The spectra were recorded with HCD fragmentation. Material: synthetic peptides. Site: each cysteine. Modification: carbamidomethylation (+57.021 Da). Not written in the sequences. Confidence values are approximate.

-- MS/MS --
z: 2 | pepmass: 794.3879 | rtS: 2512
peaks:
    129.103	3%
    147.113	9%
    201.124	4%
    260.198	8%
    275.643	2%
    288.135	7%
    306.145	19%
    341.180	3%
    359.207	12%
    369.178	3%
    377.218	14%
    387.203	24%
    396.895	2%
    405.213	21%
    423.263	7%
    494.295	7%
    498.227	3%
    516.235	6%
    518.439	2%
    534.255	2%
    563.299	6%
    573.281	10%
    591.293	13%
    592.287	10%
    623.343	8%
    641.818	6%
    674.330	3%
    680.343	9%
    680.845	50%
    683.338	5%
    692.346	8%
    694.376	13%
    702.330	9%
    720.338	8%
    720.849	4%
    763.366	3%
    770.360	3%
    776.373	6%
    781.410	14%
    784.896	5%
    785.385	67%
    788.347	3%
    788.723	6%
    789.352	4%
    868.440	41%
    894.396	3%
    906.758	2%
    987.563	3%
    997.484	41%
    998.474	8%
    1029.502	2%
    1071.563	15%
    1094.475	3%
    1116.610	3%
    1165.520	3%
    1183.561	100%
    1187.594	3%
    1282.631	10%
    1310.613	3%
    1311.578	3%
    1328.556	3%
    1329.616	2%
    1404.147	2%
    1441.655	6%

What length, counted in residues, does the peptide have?
The peptide has 14 residues.

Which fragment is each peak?
147.113 [y1 +K] | 260.198 [y2 +I] | 423.263 [y3 +Y] | 494.295 [y4 +A] | 623.343 [y5 +E] | 694.376 [y6 +A] | 781.410 [y7 +S] | 868.440 [y8 +S] | 997.484 [y9 +E] | 1183.561 [y10 +W] | 592.287 [y10++] | 1282.631 [y11 +V] | 641.818 [y11++] | 692.346 [y12++ +T] | 720.849 [y13++ +G] | 306.145 [b3 +FGT] | 405.213 [b4 +V] | 591.293 [b5 +W] | 720.338 [b6 +E] | 894.396 [b8 +SS] | 1094.475 [b10 +AE] | 1165.520 [b11 +A] | 1328.556 [b12 +Y] | 1441.655 [b13 +I] | 129.103 [y1-H2O] | 683.338 [y12-H2O++] | 288.135 [b3-H2O] | 387.203 [b4-H2O] | 573.281 [b5-H2O] | 702.330 [b6-H2O] | 789.352 [b7-H2O] | 377.218 [a4] | 563.299 [a5] | 785.385 [p-H2O++] | 201.124 [TV internal]

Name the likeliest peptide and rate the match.
FGTVWESSAEAYIK
ID confidence: 0.99
Alternative assignments: nothing close

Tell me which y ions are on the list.
y1, y2, y3, y4, y5, y6, y7, y8, y9, y10, y11, y12 and y13.

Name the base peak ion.
The signal at m/z 1183.561 is annotated y10: the last 10 residues (WESSAEAYIK), charge 1+.